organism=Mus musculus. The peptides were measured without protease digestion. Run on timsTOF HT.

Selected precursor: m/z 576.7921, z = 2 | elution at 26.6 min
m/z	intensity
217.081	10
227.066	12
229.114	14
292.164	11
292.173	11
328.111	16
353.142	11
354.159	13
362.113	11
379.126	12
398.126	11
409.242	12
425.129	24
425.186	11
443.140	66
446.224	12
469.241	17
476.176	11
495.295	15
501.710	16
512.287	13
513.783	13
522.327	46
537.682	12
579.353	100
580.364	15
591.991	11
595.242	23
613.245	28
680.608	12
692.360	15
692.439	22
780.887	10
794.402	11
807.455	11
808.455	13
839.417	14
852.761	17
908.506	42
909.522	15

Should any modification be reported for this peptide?
No, nothing to report.

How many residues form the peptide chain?
10 residues long.

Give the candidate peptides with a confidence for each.
- EDTDLGLYKV (confidence 0.99)

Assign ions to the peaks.
409.242 -> y3; 522.327 -> y4; 579.353 -> y5; 692.439 -> y6; 807.455 -> y7; 908.506 -> y8; 227.066 -> b2-H2O; 328.111 -> b3-H2O; 443.140 -> b4-H2O; 613.245 -> b6-H2O; 217.081 -> a2; 292.164 -> internal YK

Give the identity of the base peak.
m/z 579.353 is identified as y5, representing the last 5 residues (GLYKV), charge 1+.